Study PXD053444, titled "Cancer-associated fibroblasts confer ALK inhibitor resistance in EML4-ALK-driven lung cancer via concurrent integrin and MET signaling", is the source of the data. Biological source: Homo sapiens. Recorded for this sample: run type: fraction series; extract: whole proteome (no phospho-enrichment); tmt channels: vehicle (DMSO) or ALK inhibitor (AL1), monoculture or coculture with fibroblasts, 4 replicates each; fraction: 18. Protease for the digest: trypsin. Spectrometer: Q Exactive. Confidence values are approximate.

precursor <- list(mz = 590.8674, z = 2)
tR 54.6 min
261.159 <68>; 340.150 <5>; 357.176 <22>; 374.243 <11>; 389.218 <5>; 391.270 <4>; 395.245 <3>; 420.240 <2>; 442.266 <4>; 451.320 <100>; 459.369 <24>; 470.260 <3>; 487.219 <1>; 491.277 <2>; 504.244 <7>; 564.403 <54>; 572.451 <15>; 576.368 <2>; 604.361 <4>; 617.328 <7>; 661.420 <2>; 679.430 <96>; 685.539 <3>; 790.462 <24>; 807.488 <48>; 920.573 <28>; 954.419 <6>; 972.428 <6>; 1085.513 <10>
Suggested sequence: IFLQDIK(+304.21)
Reliability: 0.99
Runners-up: none
Mods: a TMTpro tag on K7; Monoisotopic mass: 1179.7188 Da; Share of listed intensity explained: 84%; Protein: Ferritin heavy chain (FTH1, P02794); Protein's organism: Homo sapiens
Fragment assignments:
261.159 <68> (b2); 340.150 <5> (none); 357.176 <22> (internal LQD); 374.243 <11> (b3); 389.218 <5> (internal FLQ); 391.270 <4> (none); 395.245 <3> (y4-H2O^2+); 420.240 <2> (none); 442.266 <4> (none); 451.320 <100> (y1); 459.369 <24> (none); 470.260 <3> (internal LQDI); 487.219 <1> (none); 491.277 <2> (none); 504.244 <7> (internal FLQD); 564.403 <54> (y2); 572.451 <15> (none); 576.368 <2> (none); 604.361 <4> (none); 617.328 <7> (b5); 661.420 <2> (y3-H2O); 679.430 <96> (y3); 685.539 <3> (none); 790.462 <24> (y4-NH3); 807.488 <48> (y4); 920.573 <28> (y5); 954.419 <6> (none); 972.428 <6> (none); 1085.513 <10> (none)